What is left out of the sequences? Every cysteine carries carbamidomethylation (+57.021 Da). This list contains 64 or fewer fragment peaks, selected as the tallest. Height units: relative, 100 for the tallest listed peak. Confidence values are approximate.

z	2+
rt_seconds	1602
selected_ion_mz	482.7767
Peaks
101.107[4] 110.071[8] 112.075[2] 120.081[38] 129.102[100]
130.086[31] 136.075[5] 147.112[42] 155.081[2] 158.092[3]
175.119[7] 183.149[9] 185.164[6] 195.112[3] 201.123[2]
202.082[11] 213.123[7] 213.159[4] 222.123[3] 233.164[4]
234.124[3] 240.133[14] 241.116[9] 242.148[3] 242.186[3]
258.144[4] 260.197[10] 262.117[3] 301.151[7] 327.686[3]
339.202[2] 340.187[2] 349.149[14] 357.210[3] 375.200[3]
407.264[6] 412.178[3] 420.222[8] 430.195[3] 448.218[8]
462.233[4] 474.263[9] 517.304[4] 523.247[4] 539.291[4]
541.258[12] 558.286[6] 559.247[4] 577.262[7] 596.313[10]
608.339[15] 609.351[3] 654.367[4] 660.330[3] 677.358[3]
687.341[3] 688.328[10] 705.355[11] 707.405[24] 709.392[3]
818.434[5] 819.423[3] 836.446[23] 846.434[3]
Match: KEVSNFIK (prob. 0.99)
Calculated mass: 963.5389 Da; Share of listed intensity explained: 78%; Bonds covered: 6 of 7
Ion assignments: [(101.107, "a1"), (120.081, "Imm-F"), (129.102, "y1-H2O"), (130.086, "y1-NH3"), (147.112, "y1"), (202.082, "internal SN"), (234.124, "internal NF-CO"), (240.133, "b2-H2O"), (241.116, "b2-NH3"), (242.186, "y2-H2O"), (258.144, "b2"), (260.197, "y2"), (262.117, "internal NF"), (301.151, "internal VSN"), (339.202, "b3-H2O"), (340.187, "b3-NH3"), (349.149, "internal SNF"), (357.210, "b3"), (375.200, "internal NFI"), (407.264, "y3"), (430.195, "internal EVSN"), (448.218, "internal VSNF"), (462.233, "internal SNFI"), (474.263, "p-NH3++"), (541.258, "b5-NH3"), (558.286, "b5"), (608.339, "y5"), (677.358, "a6"), (687.341, "b6-H2O"), (688.328, "b6-NH3"), (705.355, "b6"), (707.405, "y6"), (818.434, "b7"), (819.423, "y7-NH3"), (836.446, "y7")]

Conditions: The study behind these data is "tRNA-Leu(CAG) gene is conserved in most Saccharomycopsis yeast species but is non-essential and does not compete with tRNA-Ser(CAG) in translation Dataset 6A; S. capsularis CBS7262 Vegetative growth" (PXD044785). Sample source (organism): Saccharomycopsis capsularis. Conditions of this sample: strain: CBS7262; material: cells; time: vegetative growth, 3 days; medium: YPD agar. Cleaved with trypsin. Spectra from Q Exactive, fragmentation method HCD.